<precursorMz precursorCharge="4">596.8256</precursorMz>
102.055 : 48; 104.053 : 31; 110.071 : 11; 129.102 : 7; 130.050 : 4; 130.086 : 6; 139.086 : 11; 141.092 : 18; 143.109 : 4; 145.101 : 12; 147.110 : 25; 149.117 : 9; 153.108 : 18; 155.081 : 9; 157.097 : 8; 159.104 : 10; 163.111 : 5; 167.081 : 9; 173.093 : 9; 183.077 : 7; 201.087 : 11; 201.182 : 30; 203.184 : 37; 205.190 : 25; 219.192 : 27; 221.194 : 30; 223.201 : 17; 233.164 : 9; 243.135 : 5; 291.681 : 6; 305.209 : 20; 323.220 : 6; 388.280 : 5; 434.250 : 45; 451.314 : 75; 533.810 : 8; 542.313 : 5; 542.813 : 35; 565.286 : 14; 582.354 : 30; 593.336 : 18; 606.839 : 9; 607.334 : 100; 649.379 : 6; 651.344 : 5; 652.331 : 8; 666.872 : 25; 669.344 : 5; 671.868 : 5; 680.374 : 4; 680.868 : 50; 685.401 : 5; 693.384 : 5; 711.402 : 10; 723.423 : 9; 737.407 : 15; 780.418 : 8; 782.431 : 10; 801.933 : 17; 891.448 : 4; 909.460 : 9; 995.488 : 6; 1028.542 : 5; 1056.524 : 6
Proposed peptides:
  (+304.21)-EMSK(+304.21)EFIEAEMK(+304.21) (0.99)
PTMs: an iTRAQ 8-plex tag on the N-terminus, an iTRAQ 8-plex tag on K4 and an iTRAQ 8-plex tag on K12; Chemical formula: C84[13C]21H174N23[15N]3O31S2; Error: -6.8 ppm; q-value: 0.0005; Observed mass: 2383.273 Da
Ions assigned: {"102.055": "immonium E", "104.053": "immonium M", "173.093": "EA-CO internal", "183.077": "EA-H2O internal", "201.087": "EA internal", "291.681": "y2^2", "305.209": "whole tag", "434.250": "b1", "451.314": "y1", "533.810": "b4-H2O^2", "542.813": "b4^2", "565.286": "b2", "582.354": "y2", "607.334": "b5^2", "649.379": "SK(+304.21)E internal", "652.331": "b3", "671.868": "b6-H2O^2", "680.868": "b6^2", "693.384": "y3-H2O", "711.402": "y3", "737.407": "b7^2", "780.418": "MSK(+304.21)E internal", "782.431": "y4", "801.933": "b8^2"}

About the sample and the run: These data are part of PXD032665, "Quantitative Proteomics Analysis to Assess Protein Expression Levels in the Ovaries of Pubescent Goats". organism=Capra hircus. Sample conditions: strain: Anhui white goat; material: ovary; itraq mix: prepubertal and pubertal ovaries. Cleaved with trypsin. The experiment used Q Exactive HF as its mass spectrometer.